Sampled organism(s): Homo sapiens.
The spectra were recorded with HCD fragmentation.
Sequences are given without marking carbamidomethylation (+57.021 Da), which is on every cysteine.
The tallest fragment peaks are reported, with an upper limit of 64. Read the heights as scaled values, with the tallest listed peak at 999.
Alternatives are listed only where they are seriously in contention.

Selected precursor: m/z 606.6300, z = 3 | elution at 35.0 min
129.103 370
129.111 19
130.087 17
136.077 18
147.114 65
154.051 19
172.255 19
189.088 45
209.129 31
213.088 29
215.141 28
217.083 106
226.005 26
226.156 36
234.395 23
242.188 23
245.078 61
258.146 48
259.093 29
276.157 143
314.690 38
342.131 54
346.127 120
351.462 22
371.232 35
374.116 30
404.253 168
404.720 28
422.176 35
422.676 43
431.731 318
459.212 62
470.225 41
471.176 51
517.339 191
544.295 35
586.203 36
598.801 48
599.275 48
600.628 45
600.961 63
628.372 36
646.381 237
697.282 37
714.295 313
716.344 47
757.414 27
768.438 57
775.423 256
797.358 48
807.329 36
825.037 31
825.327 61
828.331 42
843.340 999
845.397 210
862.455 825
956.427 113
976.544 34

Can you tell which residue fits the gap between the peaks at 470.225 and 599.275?
Gap 129.050: glutamate (E), residue mass 129.043.

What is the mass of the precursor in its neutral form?
The expression (m/z − 1.00728) × 3 evaluates to 1816.868 Da.

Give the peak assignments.
y1 +K at 147.114; y2 +E at 276.157; y3 +K at 404.253; y4 +L at 517.339; y5 +E at 646.381; y6 +E at 775.423; y7 +S at 862.455; y7 2+ at 431.731; y14 2+ at 845.397; b2 +KP at 226.156; b4 +DE at 470.225; b5 +E at 599.275; b6 +D at 714.295; b7 +E at 843.340; b7 2+ at 422.176; b8 +I at 956.427; y1-H2O at 129.103; y1-NH3 at 130.087; y2-H2O at 258.146; y5-H2O at 628.372; y5-H2O 2+ at 314.690; y6-H2O at 757.414; b2-NH3 at 209.129; b6-NH3 at 697.282; b7-H2O at 825.327; prec-H2O 3+ at 600.628; prec-NH3 3+ at 600.961; int(SE-CO) at 189.088; int(PD) at 213.088; int(SE) at 217.083; int(LK) at 242.188; int(DE) at 245.078; int(EE) at 259.093; int(PDE) at 342.131; int(SEE) at 346.127; int(ELK) at 371.232; int(EISE) at 459.212; int(PDEE) at 471.176; int(PDEED) at 586.203

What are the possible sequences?
1. KPDEEDEISEELKEK - almost certain, 99%

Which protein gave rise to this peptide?
Nucleosome assembly protein 1-like 1 (NAP1L1, P55209), residues 135 to 149.

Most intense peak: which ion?
The peak at m/z 843.340 is assigned to b7, which represents the first 7 residues (KPDEEDE), charge 1+.

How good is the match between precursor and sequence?
Calculation gives m/z 606.6265, hence an error of +5.7 ppm.

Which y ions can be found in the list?
y1, y2, y3, y4, y5, y6, y7 and y14.